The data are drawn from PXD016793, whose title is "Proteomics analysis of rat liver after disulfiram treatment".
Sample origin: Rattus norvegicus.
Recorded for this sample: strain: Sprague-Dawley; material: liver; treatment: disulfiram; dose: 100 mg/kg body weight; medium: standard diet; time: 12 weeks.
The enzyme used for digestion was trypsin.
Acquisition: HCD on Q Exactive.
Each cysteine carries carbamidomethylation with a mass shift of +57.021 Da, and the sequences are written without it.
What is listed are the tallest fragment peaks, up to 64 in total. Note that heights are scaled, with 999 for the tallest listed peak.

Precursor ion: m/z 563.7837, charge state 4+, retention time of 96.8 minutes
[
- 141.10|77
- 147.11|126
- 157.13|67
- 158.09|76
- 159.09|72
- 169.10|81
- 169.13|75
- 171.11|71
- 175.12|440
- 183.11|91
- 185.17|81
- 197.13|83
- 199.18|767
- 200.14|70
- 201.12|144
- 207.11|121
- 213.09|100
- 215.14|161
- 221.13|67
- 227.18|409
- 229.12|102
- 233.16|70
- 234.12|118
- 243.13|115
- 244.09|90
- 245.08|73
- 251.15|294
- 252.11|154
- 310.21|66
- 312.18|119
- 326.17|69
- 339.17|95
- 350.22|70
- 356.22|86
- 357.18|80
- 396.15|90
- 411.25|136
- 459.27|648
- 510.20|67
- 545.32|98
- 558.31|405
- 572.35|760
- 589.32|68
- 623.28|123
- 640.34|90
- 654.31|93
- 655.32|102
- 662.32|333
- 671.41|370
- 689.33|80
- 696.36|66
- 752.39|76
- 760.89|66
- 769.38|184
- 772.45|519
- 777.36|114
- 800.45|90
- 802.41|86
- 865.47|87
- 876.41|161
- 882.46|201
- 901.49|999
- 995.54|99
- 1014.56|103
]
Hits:
1) NHEELKVDEETQEVLGNLR | 0.90
Mods: none
Elemental formula: C94H154N28O36
Theoretical neutral mass: 2251.1081 Da
Precursor mass error: -1.0 ppm
Bonds covered: 6 of 18
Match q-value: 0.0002
Species: Rattus norvegicus
Residues the ladder does not order: N1-H2, K6-V14, G16-L18
Fragment annotation:
175.12 y(1)+
459.27 y(4)+
572.35 y(5)+
252.11 b(2)+
510.20 b(4)+
623.28 b(5)+
158.09 y(1)-NH3+
339.17 internal-QEV-H2O
357.18 internal-QEV
396.15 internal-HEE
Likely also present: LLETLFVHR, charge 2, m/z 564.33; its peaks: b(2)+ 227.18, y(2)+ 312.18, b(3)+ 356.22, y(3)+ 411.25, y(4)+ 558.31, y(6)+ 772.45, y(7)+ 901.49